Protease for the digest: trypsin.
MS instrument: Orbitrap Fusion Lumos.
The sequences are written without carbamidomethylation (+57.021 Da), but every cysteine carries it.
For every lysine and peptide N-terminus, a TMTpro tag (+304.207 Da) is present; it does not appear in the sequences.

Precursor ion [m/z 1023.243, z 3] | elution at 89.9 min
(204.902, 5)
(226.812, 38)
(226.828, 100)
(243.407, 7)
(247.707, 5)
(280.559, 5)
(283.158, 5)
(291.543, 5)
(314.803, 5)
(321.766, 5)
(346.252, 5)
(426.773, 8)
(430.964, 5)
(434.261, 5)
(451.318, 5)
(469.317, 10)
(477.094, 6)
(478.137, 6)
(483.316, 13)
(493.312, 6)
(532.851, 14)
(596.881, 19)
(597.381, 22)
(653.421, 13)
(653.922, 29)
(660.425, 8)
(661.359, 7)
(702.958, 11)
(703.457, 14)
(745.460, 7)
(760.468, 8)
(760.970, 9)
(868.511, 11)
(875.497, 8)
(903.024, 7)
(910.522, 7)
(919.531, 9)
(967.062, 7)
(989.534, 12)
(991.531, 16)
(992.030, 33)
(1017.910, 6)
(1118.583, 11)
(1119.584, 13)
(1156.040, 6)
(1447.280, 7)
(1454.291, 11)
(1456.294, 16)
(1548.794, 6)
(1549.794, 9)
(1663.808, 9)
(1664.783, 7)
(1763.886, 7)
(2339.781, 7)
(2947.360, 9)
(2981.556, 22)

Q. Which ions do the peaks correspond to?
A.
- y6, 661.359
- y8 +LT, 875.497
- y9 +N, 989.534
- y10 +E, 1118.583
- y14, 1548.794
- y15 +D, 1663.808
- b2^2 +DK, 426.773
- b3^2 +I, 483.316
- b4^2 +V, 532.851
- b5^2 +Q, 596.881
- b6^2 +L, 653.421
- b7^2 +V, 702.958
- b8^2 +D, 760.468
- b10^2 +TD, 868.511
- b21^2, 1447.280
- b11-17^2, 910.522
- b12-17^2, 967.062
- b5^2 iso1, 597.381
- b7^2 iso1, 703.457
- b8^2 iso1, 760.970
- y10 iso1, 1119.584
- y14 iso1, 1549.794

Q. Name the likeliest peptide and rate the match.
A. DKIVQLVDTDTIENLTSALSQR - 99%

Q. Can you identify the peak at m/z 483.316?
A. The signal at m/z 483.316 corresponds to b3^2, namely the first 3 residues (DKI), charge 2+.